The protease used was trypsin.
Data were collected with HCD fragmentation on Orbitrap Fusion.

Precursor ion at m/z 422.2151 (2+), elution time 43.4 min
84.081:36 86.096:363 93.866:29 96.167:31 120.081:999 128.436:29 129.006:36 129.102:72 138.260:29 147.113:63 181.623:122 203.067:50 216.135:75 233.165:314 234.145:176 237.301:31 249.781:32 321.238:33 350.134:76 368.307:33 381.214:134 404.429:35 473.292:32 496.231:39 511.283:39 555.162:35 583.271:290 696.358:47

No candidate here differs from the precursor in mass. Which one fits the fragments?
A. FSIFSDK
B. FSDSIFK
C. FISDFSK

FISDFSK, choice C. How many b and y ions does each candidate match? 3 for A, 3 for B and 5 for C.

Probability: 0.99
Ions assigned:
120.081	F immonium
86.096	L/I immonium
233.165	a(2)
583.271	y(5)
234.145	y(2)
381.214	y(3)
350.134	internal SDF
216.135	y(2)-H2O
129.102	y(1)-H2O
147.113	y(1)
203.067	internal SD
696.358	y(6)
84.081	K-NH3 immonium